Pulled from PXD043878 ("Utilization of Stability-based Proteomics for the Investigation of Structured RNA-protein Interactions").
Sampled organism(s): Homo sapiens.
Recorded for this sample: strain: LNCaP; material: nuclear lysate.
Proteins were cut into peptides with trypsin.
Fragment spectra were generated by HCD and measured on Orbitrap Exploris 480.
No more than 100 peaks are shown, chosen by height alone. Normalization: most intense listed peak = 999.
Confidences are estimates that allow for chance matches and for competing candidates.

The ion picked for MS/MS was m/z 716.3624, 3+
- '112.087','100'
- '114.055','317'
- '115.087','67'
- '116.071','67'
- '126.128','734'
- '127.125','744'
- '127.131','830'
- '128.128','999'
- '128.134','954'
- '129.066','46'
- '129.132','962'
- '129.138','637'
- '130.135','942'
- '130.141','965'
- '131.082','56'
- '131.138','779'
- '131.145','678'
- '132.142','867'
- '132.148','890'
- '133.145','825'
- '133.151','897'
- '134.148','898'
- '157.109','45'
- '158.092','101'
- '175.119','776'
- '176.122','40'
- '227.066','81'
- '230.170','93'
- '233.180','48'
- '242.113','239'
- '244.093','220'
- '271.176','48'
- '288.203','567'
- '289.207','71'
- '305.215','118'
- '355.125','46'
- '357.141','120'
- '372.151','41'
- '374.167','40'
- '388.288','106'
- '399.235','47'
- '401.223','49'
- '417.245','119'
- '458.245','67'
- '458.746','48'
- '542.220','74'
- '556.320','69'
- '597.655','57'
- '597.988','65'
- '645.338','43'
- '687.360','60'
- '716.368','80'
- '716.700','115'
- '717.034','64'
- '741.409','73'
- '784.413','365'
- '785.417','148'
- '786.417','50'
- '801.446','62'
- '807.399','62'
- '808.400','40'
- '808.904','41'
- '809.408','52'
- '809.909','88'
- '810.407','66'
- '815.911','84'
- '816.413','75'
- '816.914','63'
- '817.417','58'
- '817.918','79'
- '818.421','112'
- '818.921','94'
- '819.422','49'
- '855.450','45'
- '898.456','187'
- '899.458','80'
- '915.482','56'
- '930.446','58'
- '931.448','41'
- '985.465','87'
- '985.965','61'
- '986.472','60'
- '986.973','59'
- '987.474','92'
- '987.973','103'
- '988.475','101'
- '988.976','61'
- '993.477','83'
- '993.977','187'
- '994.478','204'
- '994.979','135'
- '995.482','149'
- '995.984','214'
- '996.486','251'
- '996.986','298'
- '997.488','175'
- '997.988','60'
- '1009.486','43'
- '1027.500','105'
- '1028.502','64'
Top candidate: [Acetyl]-AQDQGEK[TMTpro]ENPMRELR
Probability: 99%
Modified residues: acetylation on the N-terminus and a TMTpro tag on K7
Elemental formula: C82[13C]7H148N26[15N]2O31S
Share of listed intensity explained: 81%
From protein: Large ribosomal subunit protein uL5 (RPL11, P62913)
Protein positions: 2-16
Organism: Homo sapiens
Residues whose order the peaks leave open: Q4-G5, E6-E8, P10-R12
Annotated peaks: 175.119: y1, 288.203: y2, 417.245: y3, 801.446: y6, 401.223: y6^2+, 915.482: y7, 458.245: y7^2+, 597.655: y12^3+, 114.055: b1, 242.113: b2, 357.141: b3, 542.220: b5, 930.446: b13^2+, 157.109: y1-H2O, 158.092: y1-NH3, 271.176: y2-NH3, 399.235: y3-H2O, 556.320: y4-NH3, 687.360: y5-NH3, 784.413: y6-NH3, 898.456: y7-NH3, 1027.500: y8-NH3, 716.368: precursor^3+, 244.093: int QD, 372.151: int QDQ, 112.087: imm R-NH3, 305.215: intact tag, 126.128: reporter ion, 127.125: reporter ion, 127.131: reporter ion, 128.128: reporter ion, 128.134: reporter ion, 129.132: reporter ion, 129.138: reporter ion, 130.135: reporter ion, 130.141: reporter ion, 131.138: reporter ion, 131.145: reporter ion, 132.142: reporter ion, 132.148: reporter ion, 133.145: reporter ion, 133.151: reporter ion, 134.148: reporter ion, 176.122: y1 isotope, 289.207: y2 isotope, 458.746: y7^2+ isotope, 597.988: y12^3+ isotope, 716.700: precursor^3+ isotope, 717.034: precursor^3+ 2nd isotope, 785.417: y6-NH3 isotope, 786.417: y6-NH3 2nd isotope, 899.458: y7-NH3 isotope, 1028.502: y8-NH3 isotope